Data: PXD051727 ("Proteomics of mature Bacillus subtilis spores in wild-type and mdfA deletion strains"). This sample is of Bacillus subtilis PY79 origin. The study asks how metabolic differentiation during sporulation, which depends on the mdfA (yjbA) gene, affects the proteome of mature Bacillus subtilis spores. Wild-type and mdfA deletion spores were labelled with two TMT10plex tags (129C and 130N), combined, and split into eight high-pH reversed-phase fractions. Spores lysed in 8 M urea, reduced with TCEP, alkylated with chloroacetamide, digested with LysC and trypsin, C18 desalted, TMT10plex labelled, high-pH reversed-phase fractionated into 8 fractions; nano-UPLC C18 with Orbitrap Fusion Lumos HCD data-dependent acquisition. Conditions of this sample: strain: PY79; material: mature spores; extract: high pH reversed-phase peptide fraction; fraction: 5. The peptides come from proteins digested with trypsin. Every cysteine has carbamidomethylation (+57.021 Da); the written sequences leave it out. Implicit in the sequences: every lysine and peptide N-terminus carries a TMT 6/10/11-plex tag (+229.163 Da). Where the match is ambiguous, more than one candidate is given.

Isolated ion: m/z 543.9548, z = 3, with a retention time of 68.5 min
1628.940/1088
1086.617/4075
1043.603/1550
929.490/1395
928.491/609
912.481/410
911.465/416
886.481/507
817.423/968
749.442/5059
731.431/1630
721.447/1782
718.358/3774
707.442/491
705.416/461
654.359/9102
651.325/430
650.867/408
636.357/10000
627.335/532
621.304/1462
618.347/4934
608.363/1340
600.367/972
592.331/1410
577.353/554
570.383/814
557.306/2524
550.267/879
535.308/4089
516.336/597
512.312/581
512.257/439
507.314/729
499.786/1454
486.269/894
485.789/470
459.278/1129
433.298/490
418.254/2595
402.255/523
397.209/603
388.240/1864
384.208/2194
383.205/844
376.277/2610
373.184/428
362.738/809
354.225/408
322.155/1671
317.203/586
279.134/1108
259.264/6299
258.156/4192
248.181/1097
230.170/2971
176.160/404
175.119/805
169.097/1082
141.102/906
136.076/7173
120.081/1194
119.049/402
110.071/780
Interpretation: SAFTLYPAIDM[Oxidation]R
Confidence in the match: 0.99
Formula: C71[13C]4H117N16[15N]O21S
Calculated monoisotopic mass: 1628.8435 Da
Error: -0.6 ppm
Intensity explained: 64%
Cleavages seen: 10 of 11
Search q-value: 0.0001
Taxon: Bacillus subtilis
Precursor neutral mass: 1628.843 Da
Stretches of unproven order: I9-D10
Annotation: 120.081 = immonium F, 136.076 = immonium Y, 141.102 = PA-28 internal, 169.097 = PA internal, 175.119 = y1, 230.170 = intact tag, 258.156 = y2-64, 317.203 = b1, 322.155 = y2, 373.184 = y3-64, 388.240 = b2, 397.209 = PAID internal, 486.269 = y4-64, 507.314 = a3, 535.308 = b3, 550.267 = y4, 557.306 = y5-64, 608.363 = a4, 618.347 = b4-18, 621.304 = y5, 636.357 = b4, 654.359 = y6-64, 718.358 = y6, 721.447 = a5, 731.431 = b5-18, 749.442 = b5, 817.423 = y7-64